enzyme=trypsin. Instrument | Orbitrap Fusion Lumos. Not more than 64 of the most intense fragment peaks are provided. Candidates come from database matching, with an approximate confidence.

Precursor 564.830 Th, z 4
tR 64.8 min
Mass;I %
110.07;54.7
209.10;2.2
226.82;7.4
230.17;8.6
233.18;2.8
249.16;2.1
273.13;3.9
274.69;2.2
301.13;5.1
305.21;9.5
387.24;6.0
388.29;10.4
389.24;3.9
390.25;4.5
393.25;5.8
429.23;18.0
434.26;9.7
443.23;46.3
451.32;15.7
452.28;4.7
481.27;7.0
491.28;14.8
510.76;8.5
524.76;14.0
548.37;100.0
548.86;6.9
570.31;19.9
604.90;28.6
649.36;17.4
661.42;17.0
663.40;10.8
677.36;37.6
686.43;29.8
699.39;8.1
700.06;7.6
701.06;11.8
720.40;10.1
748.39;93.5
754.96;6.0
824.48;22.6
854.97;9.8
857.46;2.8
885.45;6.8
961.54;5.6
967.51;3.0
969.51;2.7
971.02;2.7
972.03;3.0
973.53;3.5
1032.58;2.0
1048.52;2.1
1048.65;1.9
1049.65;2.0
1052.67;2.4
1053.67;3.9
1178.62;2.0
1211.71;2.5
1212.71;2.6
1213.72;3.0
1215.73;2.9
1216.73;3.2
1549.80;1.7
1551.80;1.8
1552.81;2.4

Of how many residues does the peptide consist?
The peptide is 11 residues long.

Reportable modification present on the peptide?
Yes, the peptide carries a TMTpro tag on the N-terminus, a TMTpro tag on K8 and a TMTpro tag on K11.

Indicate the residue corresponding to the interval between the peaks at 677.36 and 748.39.
The distance between the peaks is 71.03, which fits the residue mass of alanine (A), 71.04.

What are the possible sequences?
1. (tmtpro)-EGWAHYLK(tmtpro)DPK(tmtpro)	0.99

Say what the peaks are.
y1 = 451.32; y2 = 548.37; y2^2 = 274.69; y3 = 663.40; y5^2 = 604.90; y6^2 = 686.43; y7^2 = 754.96; b1 = 434.26; b2 = 491.28; b3 = 677.36; b4 = 748.39; b5 = 885.45; b5^2 = 443.23; b6 = 1048.52; b6^2 = 524.76; b9^2 = 854.97; b9^3 = 570.31; a3 = 649.36; a4 = 720.40; a5 = 857.46; AH internal = 209.10; HY-28 internal = 273.13; HY internal = 301.13; LK(tmtpro)D internal = 661.42; YLK(tmtpro)D internal = 824.48; imm(H) = 110.07; whole tag = 305.21

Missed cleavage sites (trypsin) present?
Cleavage did not occur after K8; the total is 1.

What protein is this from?
Thiamine pyrimidine synthase (nrtA, Q6MLI9), residues 231 to 241.